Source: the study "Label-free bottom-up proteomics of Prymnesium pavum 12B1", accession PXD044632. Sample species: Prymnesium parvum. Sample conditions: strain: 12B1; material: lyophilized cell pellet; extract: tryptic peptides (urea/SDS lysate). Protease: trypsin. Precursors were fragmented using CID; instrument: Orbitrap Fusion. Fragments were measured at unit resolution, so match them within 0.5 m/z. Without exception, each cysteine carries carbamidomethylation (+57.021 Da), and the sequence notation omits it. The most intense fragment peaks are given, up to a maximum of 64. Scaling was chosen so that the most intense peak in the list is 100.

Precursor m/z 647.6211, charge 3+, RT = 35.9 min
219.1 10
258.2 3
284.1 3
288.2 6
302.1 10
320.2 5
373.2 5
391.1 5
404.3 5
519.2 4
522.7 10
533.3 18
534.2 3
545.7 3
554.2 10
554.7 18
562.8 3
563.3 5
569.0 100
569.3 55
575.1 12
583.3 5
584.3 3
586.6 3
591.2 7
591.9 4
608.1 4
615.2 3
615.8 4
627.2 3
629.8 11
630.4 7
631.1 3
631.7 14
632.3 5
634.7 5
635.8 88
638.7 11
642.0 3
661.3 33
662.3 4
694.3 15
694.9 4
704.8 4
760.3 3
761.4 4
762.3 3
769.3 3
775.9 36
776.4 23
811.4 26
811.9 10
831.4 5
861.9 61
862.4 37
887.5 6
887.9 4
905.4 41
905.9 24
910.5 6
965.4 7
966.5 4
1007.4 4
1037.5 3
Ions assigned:
mz,ion
404.3,y3
533.3,y4
661.3,y5
831.4,y7
694.3,y12^2+
775.9,y13^2+
811.4,y14^2+
861.9,y15^2+
575.1,y15^3+
905.4,y16^2+
219.1,b2
320.2,b3
391.1,b4
554.2,b5
704.8,b13^2+
769.3,b14^2+
258.2,y2-H2O
302.1,b3-H2O
373.2,b4-H2O
534.2,y4 isotope
662.3,y5 isotope
Top candidate: MSTAYTAHSCAVQEQTR
Assignment confidence: 99%
Modified residues: only the fixed ones
Explained intensity: 37%
Bonds covered: 9 of 16
Protein: cellulose 1,4-beta-cellobiosidase (non-reducing end) (AB1Y20_002303, A0AB34JAQ8)
Stretches of unproven order: T6-C10, A11-V12, Q15-R17